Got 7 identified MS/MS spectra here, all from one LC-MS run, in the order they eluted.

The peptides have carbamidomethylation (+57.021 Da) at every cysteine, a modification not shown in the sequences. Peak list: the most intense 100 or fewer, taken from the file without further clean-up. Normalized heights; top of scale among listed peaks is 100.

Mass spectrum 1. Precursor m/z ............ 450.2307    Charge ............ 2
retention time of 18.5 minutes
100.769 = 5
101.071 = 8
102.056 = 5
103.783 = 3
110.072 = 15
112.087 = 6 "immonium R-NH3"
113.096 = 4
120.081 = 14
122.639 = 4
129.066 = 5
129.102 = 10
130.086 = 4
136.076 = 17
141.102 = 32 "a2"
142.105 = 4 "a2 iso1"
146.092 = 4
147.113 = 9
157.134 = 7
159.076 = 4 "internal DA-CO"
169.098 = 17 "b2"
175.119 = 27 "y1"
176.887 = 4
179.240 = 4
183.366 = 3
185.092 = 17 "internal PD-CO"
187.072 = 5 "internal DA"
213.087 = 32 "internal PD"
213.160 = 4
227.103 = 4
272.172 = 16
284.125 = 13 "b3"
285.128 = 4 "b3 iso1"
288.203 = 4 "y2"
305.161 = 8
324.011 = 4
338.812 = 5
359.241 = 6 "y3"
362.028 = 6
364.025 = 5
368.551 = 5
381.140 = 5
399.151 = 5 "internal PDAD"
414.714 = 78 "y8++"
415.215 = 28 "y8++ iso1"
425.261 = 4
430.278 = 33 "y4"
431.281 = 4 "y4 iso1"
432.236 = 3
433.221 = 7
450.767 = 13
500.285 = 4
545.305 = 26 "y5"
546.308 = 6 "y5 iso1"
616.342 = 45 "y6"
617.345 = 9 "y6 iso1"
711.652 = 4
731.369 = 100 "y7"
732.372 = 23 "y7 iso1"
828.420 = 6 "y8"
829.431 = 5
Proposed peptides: {"APDADAALR": "firm"}
Chemical formula: C37H62N12O14; Observed mass: 898.447 Da

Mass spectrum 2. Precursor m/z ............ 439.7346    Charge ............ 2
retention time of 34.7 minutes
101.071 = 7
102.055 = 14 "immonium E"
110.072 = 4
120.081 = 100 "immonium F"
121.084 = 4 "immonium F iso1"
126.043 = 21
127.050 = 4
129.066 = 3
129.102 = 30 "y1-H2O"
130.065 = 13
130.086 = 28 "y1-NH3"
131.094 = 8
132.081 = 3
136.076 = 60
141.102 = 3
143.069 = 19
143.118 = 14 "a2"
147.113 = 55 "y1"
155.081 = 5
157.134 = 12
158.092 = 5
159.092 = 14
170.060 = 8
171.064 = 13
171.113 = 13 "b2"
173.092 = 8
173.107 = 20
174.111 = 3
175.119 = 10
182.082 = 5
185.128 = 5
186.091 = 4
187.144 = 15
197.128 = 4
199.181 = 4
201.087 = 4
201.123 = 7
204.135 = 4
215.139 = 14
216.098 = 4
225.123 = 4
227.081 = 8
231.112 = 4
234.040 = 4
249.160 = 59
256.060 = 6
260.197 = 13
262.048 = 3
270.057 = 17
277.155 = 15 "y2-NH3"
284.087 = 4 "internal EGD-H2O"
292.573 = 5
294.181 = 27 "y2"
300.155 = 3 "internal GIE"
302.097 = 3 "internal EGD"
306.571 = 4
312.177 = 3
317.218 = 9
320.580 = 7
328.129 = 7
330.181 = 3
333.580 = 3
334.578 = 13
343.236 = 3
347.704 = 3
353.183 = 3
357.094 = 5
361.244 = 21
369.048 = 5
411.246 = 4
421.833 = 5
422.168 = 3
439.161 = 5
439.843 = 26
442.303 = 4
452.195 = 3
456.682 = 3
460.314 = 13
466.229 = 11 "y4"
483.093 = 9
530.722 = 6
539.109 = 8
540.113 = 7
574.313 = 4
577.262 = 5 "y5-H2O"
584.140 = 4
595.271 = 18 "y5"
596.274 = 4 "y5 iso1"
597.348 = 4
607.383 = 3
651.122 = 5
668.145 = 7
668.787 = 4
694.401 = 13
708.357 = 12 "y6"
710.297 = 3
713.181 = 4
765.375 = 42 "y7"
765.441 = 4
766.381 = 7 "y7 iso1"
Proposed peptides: {"LGIEGDFK": "firm"}
Chemical formula: C40H63N9O13; Observed mass: 877.455 Da
Apparently also in the isolation window: ALELQAPSVVHR, 3+, precursor 440.59. Ions: 175.119 = y1 | 185.128 = b2 | 312.177 = y2 | 411.246 = y3 | 597.348 = y5 | 694.401 = y6 | 765.441 = y7

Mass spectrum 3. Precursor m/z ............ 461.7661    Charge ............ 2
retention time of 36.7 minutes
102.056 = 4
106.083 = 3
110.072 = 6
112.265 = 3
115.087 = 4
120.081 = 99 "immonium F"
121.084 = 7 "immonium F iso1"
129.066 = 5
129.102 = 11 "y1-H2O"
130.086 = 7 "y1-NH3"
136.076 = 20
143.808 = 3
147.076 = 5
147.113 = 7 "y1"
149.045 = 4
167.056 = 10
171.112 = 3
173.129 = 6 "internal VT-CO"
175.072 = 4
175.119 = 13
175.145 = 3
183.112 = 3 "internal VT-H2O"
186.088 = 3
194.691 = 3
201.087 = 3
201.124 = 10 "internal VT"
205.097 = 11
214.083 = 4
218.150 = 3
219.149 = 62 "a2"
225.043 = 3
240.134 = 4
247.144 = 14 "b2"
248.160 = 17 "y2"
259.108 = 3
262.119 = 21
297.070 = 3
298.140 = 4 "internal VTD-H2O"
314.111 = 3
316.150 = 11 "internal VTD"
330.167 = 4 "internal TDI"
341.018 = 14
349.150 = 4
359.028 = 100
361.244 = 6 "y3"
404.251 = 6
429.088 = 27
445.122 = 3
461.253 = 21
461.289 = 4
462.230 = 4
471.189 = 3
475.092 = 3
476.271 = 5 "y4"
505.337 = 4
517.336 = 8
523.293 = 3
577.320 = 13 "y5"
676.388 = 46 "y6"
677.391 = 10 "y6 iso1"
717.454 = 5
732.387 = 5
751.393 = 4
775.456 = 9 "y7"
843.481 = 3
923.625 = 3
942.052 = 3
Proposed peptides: {"FVVTDITK": "firm"}
Chemical formula: C43H71N9O13; Observed mass: 921.518 Da

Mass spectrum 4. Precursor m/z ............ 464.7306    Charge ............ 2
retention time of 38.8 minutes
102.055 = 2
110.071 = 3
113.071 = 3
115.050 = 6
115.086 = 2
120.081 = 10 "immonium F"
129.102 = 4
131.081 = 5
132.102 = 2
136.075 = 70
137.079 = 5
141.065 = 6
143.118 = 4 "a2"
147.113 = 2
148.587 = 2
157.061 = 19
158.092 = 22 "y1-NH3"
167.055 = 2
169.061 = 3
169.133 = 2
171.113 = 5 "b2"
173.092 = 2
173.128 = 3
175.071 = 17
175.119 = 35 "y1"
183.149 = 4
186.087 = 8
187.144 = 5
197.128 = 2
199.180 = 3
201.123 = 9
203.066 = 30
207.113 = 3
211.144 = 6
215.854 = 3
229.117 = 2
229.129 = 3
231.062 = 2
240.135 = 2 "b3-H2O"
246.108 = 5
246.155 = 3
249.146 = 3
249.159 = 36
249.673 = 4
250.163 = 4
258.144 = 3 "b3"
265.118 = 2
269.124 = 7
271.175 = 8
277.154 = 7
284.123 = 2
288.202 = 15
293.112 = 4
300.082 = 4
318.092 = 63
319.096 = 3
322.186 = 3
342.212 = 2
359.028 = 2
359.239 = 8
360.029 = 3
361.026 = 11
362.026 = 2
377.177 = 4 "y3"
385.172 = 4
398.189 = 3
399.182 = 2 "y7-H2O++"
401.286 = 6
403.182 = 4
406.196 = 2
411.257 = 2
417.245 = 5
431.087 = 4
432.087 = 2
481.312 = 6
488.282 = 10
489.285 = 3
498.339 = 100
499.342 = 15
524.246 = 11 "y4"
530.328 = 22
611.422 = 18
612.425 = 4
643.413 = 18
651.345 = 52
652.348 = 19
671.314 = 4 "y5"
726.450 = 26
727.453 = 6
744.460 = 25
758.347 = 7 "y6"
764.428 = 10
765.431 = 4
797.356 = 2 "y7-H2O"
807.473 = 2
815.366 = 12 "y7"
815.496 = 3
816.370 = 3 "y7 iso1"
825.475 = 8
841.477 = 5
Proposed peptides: {"LGSFFSDR": "good"}
Chemical formula: C42H61N11O13; Observed mass: 927.447 Da
Apparently also in the isolation window: NATILELR, 2+, precursor 465.27. Ions: 186.087 = b2 | 288.202 = y2 | 417.245 = y3 | 530.328 = y4 | 643.413 = y5 | 744.460 = y6 | 815.496 = y7

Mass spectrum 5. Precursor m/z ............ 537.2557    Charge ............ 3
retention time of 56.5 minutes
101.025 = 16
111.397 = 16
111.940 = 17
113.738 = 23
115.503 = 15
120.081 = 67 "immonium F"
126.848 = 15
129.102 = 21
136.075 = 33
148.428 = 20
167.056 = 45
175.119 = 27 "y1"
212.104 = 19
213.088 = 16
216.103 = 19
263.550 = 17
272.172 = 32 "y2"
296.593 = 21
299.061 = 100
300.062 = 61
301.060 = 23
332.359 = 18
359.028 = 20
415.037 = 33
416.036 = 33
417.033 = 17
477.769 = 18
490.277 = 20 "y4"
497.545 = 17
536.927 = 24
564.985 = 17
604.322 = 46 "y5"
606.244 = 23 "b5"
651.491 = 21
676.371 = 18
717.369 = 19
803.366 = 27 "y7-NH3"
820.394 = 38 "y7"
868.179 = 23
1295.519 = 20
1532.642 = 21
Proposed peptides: {"DTLEM(+15.99)IASENFAPR": "good"}
Chemical formula: C68H108N18O25S; Observed mass: 1608.745 Da

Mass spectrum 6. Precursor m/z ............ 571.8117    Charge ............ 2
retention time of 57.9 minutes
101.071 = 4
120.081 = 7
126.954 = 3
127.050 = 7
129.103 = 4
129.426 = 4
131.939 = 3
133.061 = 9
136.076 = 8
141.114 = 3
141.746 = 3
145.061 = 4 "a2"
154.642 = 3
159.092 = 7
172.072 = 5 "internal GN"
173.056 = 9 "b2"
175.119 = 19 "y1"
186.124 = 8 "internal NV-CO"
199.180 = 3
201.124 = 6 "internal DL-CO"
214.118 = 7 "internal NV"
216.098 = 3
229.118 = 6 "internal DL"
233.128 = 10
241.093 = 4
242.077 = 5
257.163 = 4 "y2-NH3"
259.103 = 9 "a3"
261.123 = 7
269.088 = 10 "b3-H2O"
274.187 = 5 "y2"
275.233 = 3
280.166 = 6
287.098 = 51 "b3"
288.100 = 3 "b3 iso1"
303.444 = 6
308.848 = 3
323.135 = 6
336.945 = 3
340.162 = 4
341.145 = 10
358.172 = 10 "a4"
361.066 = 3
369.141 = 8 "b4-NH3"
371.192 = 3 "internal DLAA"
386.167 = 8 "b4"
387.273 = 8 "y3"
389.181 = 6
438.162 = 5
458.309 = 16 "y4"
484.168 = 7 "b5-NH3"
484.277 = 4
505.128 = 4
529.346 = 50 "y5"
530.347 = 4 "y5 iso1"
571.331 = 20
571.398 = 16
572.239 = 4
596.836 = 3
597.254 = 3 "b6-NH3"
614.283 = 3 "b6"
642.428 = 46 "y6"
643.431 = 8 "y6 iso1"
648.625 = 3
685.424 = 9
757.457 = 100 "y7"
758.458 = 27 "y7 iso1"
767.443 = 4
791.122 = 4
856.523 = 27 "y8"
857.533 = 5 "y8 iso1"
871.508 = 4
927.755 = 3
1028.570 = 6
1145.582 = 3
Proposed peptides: {"DGNVDLAALVR": "firm"}
Chemical formula: C48H83N15O17; Observed mass: 1141.609 Da

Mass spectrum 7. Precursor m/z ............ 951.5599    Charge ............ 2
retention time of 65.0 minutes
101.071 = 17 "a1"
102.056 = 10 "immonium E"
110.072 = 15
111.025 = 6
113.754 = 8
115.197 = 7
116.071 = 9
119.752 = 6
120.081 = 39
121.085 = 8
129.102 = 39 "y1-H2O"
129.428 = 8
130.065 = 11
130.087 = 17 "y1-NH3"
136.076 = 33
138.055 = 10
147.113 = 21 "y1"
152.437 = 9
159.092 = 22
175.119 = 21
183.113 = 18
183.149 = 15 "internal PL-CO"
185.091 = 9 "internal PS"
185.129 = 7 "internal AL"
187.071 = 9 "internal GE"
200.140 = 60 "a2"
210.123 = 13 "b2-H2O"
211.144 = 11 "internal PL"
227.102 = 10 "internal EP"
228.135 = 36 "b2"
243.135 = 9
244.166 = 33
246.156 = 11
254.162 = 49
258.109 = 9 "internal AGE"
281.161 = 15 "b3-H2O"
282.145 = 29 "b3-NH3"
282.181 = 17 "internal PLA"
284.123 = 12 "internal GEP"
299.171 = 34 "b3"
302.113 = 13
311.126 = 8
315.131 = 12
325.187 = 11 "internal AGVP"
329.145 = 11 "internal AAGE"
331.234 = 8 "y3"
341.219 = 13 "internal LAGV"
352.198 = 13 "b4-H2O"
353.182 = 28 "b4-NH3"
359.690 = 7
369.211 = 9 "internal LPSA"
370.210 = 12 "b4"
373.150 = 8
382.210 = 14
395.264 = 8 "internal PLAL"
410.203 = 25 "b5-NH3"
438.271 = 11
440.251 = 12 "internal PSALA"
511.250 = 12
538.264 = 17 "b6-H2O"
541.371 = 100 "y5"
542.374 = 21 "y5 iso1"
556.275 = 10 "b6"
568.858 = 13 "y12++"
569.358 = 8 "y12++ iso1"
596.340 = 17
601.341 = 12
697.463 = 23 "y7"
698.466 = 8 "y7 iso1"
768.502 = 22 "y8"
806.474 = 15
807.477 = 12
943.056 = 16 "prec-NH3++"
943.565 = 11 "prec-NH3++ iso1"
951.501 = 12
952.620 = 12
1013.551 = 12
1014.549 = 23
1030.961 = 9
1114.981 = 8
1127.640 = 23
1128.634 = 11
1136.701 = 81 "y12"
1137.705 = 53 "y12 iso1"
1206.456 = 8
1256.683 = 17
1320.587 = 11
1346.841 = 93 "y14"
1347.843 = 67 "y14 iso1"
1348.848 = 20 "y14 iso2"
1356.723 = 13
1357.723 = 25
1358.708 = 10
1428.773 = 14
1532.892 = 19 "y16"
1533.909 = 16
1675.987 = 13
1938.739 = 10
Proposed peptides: {"QVAAGEPLPSALAGVPLALK": "firm"}
Chemical formula: C87H148N22O25; Observed mass: 1901.105 Da
Apparently also in the isolation window: WDATATELNNALQNLAR, 2+, precursor 950.98. Ions: 175.119 = y1 | 246.156 = y2 | 302.113 = b2 | 373.150 = b3 | 601.341 = y5 | 1013.551 = y9 | 1356.723 = y12

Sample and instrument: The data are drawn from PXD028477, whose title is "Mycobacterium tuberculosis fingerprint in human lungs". Organisms in this study: Homo sapiens and Mycobacterium tuberculosis H37Rv. EBC lyophilised; 35 µg protein in 5% SDS, TCEP/chloroacetamide, S-Trap trypsin digestion; nanoLC C18 50 cm, 60 min gradient, Q Exactive HF-X DDA top12 HCD; Mascot search against human and M. tuberculosis H37Rv. The sample: material: exhaled breath condensate; extract: total protein, trypsin digest. Proteolytic enzyme: trypsin. These spectra were measured on Q Exactive HF-X.